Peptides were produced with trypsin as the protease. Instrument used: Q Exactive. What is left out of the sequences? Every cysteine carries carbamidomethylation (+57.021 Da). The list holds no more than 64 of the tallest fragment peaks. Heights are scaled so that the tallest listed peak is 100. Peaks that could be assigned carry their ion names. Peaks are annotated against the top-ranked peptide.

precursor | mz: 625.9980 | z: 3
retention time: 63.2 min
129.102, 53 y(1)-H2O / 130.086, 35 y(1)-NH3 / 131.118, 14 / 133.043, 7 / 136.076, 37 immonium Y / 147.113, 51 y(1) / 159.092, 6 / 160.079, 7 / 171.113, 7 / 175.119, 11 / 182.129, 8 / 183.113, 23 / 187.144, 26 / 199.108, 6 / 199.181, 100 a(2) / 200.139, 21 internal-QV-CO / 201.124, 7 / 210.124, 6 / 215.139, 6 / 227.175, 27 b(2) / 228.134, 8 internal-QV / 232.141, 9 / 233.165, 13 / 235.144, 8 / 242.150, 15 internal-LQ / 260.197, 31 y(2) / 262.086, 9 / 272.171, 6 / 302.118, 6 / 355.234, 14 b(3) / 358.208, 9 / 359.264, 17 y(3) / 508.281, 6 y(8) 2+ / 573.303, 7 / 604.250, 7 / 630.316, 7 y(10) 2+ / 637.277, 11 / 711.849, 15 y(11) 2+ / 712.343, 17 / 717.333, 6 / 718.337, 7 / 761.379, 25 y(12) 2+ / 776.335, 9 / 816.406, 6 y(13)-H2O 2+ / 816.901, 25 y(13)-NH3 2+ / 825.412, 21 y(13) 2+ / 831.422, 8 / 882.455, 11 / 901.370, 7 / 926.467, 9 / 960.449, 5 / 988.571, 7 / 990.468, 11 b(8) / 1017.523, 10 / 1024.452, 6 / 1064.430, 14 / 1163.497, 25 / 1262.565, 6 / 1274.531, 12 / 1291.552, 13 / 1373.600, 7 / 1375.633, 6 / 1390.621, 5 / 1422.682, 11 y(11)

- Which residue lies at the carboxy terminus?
  Lysine (K)

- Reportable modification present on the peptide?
  No modifications to list.

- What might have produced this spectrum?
  ILQVYDEERQQDVLK 99%

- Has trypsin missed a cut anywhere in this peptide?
  1: after R9.

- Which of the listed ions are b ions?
  b2, b3 and b8.

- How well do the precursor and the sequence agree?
  Calculated m/z: 625.9985; error: -0.9 ppm.

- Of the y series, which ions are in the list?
  y1, y2, y3, y8, y10, y11, y12 and y13.